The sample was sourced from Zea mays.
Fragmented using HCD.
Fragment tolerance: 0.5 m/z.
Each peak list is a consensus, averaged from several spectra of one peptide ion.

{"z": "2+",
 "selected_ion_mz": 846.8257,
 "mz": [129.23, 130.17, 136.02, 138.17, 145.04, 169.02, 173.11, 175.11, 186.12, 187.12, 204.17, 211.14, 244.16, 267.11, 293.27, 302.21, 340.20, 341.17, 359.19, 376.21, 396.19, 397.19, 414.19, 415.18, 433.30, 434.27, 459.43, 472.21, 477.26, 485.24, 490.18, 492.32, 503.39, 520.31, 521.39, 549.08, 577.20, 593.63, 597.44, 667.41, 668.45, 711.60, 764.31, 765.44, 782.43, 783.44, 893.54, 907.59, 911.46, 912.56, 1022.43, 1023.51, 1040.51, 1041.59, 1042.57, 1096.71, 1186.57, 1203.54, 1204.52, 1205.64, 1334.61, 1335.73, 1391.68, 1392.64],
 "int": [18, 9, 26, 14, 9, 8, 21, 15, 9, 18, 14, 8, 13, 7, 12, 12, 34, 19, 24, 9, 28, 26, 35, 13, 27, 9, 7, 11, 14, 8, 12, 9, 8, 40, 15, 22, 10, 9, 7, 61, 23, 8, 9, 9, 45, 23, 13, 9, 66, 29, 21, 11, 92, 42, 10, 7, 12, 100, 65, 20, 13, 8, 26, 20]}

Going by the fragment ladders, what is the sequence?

The 2+ precursor at m/z 846.8257 corresponds to a neutral mass of 1691.637 Da.

y ladder as read from the C-terminus, with water plus a proton (19.018) as the base:
y1 175.11: +156.09 = R
y3 376.21: +201.10 = a gap that may be N + S (this step gives no order)
y4 433.30: +57.09 = G
y5 520.31: +87.01 = S
y6 667.41: +147.10 = F
y7 782.43: +115.02 = D
y8 911.46: +129.03 = E
y9 1040.51: +129.05 = E
y10 1203.54: +163.03 = Y
y11 1334.61: +131.07 = M
y12 1391.68: +57.07 = G
MH+ minus the last y ion: 300.96 = a gap that may be D + W (this step gives no order)

b ladder as read from the N-terminus, with a proton (1.007) as the base:
b2 173.11: +172.10 = a gap that may be A + T, or D + G (this step gives no order)
b3 302.21: +129.10 = E
b4 359.19: +56.98 = G
b5 490.18: +130.99 = M

Result: {172.10}EGMYEEDFSG{201.10}R, incomplete where a mass is shown.

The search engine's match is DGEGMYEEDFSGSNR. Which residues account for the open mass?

172.10 Da is DG, whose residues add up to 172.048.
201.10 Da is SN, whose residues add up to 201.075.
The peptide's calculated mass is 1691.637 Da.

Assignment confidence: 0.99
Ions assigned:
175.11	y1+
376.21	y3+
433.30	y4+
520.31	y5+
667.41	y6+
782.43	y7+
911.46	y8+
1040.51	y9+
1203.54	y10+
1334.61	y11+
1391.68	y12+
173.11	b2+
302.21	b3+
359.19	b4+
490.18	b5+
503.39	y5-NH3+
1186.57	y10-NH3+
472.21	b5-H2O+
764.31	b7-H2O+
145.04	a2+
136.02	Y immonium
434.27	y4+ 13C
521.39	y5+ 13C
668.45	y6+ 13C
783.44	y7+ 13C
912.56	y8+ 13C
1041.59	y9+ 13C
1204.52	y10+ 13C
1335.73	y11+ 13C
1392.64	y12+ 13C